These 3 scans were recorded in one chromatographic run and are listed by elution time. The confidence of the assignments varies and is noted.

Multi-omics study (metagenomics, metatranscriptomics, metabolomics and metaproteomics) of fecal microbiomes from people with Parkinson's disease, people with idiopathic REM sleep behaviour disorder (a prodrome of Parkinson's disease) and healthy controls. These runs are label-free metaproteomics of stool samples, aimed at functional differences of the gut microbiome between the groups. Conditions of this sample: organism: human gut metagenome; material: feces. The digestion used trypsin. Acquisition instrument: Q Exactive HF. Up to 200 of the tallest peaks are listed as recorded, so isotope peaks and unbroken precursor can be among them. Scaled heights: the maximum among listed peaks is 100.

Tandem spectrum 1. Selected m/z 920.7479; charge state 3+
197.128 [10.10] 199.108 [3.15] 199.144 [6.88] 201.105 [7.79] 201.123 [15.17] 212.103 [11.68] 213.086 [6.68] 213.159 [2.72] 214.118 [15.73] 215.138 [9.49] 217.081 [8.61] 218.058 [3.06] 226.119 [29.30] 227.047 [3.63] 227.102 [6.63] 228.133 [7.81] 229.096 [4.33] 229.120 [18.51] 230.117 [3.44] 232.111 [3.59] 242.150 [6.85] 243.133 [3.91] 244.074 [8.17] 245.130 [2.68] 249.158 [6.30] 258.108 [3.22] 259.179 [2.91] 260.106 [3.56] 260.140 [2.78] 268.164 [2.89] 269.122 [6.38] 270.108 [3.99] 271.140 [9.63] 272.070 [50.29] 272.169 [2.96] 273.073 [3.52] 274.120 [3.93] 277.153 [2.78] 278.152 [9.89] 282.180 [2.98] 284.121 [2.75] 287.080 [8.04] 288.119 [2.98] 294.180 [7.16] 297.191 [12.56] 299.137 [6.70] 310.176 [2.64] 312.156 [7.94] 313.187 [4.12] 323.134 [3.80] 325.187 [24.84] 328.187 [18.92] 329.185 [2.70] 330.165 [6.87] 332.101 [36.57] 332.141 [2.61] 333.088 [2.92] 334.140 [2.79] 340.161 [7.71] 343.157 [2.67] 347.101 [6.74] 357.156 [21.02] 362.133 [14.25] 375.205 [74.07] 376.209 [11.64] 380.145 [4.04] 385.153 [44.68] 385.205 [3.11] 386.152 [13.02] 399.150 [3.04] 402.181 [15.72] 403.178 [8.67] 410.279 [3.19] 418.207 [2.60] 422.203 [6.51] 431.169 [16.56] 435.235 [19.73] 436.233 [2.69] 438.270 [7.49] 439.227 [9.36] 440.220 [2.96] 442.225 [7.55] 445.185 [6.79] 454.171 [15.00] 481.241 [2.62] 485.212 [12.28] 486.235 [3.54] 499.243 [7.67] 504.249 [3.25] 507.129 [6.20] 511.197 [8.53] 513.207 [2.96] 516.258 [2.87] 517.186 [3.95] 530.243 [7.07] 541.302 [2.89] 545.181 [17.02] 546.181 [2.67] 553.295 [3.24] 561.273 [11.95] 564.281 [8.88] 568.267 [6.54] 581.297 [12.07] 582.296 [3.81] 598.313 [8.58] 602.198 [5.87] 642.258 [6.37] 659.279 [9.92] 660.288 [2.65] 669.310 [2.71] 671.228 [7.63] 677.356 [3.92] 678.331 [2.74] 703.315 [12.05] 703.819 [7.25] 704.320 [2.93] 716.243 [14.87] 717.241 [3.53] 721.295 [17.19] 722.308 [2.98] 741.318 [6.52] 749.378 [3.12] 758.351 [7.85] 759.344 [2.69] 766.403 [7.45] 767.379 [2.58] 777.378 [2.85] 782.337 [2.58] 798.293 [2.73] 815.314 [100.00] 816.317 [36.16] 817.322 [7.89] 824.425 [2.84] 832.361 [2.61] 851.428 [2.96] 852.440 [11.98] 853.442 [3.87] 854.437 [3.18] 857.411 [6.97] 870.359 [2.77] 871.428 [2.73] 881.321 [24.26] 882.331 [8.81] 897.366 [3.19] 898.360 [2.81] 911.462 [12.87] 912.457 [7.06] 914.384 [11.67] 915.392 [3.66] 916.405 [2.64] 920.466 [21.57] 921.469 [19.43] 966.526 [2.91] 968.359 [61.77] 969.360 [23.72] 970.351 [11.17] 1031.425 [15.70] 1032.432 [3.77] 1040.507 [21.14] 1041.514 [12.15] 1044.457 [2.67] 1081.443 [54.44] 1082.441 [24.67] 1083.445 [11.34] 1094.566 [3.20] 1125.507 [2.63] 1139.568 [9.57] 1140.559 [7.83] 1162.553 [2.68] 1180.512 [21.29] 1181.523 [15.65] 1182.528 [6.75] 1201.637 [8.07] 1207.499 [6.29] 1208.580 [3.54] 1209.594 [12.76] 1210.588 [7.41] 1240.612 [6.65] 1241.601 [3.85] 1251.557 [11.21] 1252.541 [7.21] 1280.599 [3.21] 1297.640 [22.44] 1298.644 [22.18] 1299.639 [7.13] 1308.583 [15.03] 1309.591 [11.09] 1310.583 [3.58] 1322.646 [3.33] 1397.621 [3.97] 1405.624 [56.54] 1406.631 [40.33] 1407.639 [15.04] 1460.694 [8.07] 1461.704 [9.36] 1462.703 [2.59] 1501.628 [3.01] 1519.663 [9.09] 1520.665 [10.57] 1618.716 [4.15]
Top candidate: C(cam)Q(-nh3)IC(cam)GNVVEVVNPGAVLSC(cam)C(cam)GEPMK - 0.75
Interpreted peaks: [(199.108, "int EP-CO"), (199.144, "int VV"), (201.123, "int LS"), (212.103, "int NP"), (213.159, "int VL"), (214.118, "int NV"), (218.058, "int C(cam)G"), (226.119, "int PGA"), (227.102, "int EP"), (228.133, "int GAV"), (244.074, "a2"), (260.140, "y2-H2O"), (269.122, "int NPG"), (271.140, "int GNV"), (272.070, "b2"), (273.073, "b2 isotope"), (274.120, "int IC(cam)"), (278.152, "y2"), (284.121, "int GEP"), (310.176, "int VVE-H2O"), (313.187, "int NVV"), (325.187, "int PGAV"), (328.187, "int VVE"), (332.101, "int C(cam)GN"), (340.161, "int NPGA"), (347.101, "int C(cam)GE"), (357.156, "a3"), (375.205, "y3"), (376.209, "y3 isotope"), (385.153, "b3"), (431.169, "int C(cam)GNV"), (438.270, "int PGAVL"), (442.225, "int NVVE"), (445.185, "int IC(cam)GN"), (486.235, "y4-H2O"), (504.249, "y4"), (507.129, "int C(cam)C(cam)GE"), (517.186, "a4"), (545.181, "b4"), (546.181, "b4 isotope"), (561.273, "y5"), (602.198, "b5"), (703.315, "y13²⁺"), (703.819, "y13²⁺ isotope"), (704.320, "y13²⁺ 2nd isotope"), (716.243, "b6"), (717.241, "b6 isotope"), (721.295, "y6"), (798.293, "b7-NH3"), (815.314, "b7"), (816.317, "b7 isotope"), (817.322, "b7 2nd isotope"), (881.321, "y7"), (882.331, "y7 isotope"), (897.366, "b8-NH3"), (914.384, "b8"), (915.392, "b8 isotope"), (968.359, "y8"), (969.360, "y8 isotope"), (1081.443, "y9"), (1082.441, "y9 isotope"), (1083.445, "y9 2nd isotope"), (1180.512, "y10"), (1181.523, "y10 isotope"), (1182.528, "y10 2nd isotope"), (1251.557, "y11"), (1308.583, "y12"), (1309.591, "y12 isotope"), (1310.583, "y12 2nd isotope"), (1405.624, "y13"), (1406.631, "y13 isotope"), (1407.639, "y13 2nd isotope"), (1519.663, "y14"), (1520.665, "y14 isotope"), (1618.716, "y15")]

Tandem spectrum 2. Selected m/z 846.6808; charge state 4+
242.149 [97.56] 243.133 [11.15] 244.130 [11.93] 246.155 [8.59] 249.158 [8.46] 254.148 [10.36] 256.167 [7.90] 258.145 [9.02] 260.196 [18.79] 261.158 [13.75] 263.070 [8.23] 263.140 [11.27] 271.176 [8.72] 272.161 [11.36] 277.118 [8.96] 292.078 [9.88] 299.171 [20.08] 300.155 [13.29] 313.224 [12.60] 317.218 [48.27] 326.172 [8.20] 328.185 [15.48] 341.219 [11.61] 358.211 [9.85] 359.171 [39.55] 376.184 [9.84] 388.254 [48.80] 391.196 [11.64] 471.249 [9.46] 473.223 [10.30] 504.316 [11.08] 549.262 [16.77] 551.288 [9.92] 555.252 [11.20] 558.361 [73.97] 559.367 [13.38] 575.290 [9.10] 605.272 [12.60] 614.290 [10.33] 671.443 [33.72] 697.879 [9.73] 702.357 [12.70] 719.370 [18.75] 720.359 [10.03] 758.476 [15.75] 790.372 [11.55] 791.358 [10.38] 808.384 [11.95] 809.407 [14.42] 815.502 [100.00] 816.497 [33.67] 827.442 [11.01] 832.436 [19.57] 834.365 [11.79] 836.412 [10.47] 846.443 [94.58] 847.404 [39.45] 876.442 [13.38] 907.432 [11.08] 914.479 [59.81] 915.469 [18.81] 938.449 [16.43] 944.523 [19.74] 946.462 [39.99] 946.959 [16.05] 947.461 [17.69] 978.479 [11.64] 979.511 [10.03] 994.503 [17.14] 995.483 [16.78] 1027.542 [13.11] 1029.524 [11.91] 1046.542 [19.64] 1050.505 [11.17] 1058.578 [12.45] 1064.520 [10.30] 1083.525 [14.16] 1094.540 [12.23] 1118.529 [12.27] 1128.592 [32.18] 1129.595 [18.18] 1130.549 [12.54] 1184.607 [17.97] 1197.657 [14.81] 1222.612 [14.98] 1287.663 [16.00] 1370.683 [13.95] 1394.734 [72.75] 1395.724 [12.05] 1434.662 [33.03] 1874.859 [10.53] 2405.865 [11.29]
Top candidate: AVAVTNYIVDLFANPNFVM(ox)DNNEGSLGLAGLK as its M+1 isotope - 0.95
Share of listed intensity explained: 47%; Bonds covered: 16 of 31
Interpreted peaks: [(242.149, "b3"), (254.148, "int AVT-H2O"), (258.145, "int GSL"), (260.196, "y2"), (261.158, "int LF"), (263.070, "int M(ox)D"), (272.161, "int AVT"), (299.171, "int GLAG"), (313.224, "a4"), (317.218, "y3"), (328.185, "int IVD"), (341.219, "b4"), (359.171, "int PNF"), (376.184, "int DLF"), (388.254, "y4"), (391.196, "int NYI"), (558.361, "y6"), (559.367, "y6 isotope"), (605.272, "int PNFVM(ox)"), (671.443, "y7"), (719.370, "b7"), (758.476, "y8"), (815.502, "y9"), (944.523, "y10"), (946.462, "y18²⁺"), (946.959, "y18²⁺ isotope"), (947.461, "y18²⁺ 2nd isotope"), (1029.524, "b10-NH3"), (1046.542, "b10"), (1058.578, "y11"), (1287.663, "y13"), (1370.683, "y14-CH4SO"), (1434.662, "y14")]

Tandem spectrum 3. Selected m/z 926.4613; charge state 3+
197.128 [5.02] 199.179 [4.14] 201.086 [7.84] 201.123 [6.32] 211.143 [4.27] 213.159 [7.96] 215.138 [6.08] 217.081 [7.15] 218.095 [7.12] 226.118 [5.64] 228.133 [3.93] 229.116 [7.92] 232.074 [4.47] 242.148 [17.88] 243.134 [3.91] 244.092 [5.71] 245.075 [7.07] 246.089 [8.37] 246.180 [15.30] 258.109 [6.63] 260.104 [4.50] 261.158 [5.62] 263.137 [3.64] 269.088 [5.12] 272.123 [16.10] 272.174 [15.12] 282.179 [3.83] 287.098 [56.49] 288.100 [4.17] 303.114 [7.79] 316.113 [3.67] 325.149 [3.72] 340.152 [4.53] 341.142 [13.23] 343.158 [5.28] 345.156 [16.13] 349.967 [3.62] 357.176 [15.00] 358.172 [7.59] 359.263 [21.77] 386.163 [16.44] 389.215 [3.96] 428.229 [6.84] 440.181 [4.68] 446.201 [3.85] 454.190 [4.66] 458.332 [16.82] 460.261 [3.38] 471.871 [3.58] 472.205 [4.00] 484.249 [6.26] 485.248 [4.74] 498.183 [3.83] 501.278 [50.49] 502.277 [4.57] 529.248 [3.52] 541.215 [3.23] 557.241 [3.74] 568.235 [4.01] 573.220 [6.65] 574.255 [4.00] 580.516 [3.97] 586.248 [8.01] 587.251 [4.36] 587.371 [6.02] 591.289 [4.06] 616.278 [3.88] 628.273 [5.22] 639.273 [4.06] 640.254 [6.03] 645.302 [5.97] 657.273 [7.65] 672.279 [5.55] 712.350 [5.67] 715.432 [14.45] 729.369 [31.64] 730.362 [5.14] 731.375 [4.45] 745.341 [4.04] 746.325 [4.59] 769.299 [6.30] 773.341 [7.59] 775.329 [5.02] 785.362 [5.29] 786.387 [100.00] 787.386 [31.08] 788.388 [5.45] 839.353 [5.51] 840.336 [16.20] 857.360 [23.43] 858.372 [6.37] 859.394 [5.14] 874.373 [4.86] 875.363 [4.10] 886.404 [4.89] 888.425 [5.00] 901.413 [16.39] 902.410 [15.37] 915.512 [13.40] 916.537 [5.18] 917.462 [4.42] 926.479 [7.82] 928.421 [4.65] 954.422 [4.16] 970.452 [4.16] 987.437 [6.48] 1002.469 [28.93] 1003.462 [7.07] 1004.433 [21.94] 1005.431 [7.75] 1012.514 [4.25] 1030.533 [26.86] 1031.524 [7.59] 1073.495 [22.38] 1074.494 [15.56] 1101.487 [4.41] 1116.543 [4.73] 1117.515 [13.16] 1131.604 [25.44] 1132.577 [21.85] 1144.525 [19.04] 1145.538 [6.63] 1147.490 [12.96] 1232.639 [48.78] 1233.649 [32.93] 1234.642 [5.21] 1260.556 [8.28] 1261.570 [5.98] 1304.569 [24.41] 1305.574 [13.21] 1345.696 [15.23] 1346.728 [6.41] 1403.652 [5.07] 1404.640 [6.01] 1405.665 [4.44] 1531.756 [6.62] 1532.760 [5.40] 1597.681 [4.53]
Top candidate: DGNVEAAEAFLQWLTTDEAQEVLVK as its M+1 isotope - 0.99
Share of listed intensity explained: 37%; Bonds covered: 17 of 24
Interpreted peaks: [(246.180, "y2"), (269.088, "b3-H2O"), (272.123, "int EAA"), (287.098, "b3"), (288.100, "b3 isotope"), (316.113, "int DEA"), (325.149, "int NVE-H2O"), (343.158, "int NVE"), (357.176, "int QEV"), (358.172, "a4"), (359.263, "y3"), (386.163, "b4"), (389.215, "int FLQ"), (428.229, "int LQW"), (458.332, "y4"), (498.183, "b5-NH3"), (568.235, "b6-H2O"), (586.248, "b6"), (587.251, "b6 isotope"), (587.371, "y5"), (639.273, "b7-H2O"), (640.254, "b7-NH3"), (657.273, "b7"), (715.432, "y6"), (769.299, "b8-NH3"), (839.353, "b9-H2O"), (840.336, "b9-NH3"), (857.360, "b9"), (915.512, "y8"), (1004.433, "b10"), (1005.431, "b10 isotope"), (1012.514, "y9-H2O"), (1030.533, "y9"), (1117.515, "b11"), (1131.604, "y10"), (1232.639, "y11"), (1233.649, "y11 isotope"), (1234.642, "y11 2nd isotope"), (1345.696, "y12")]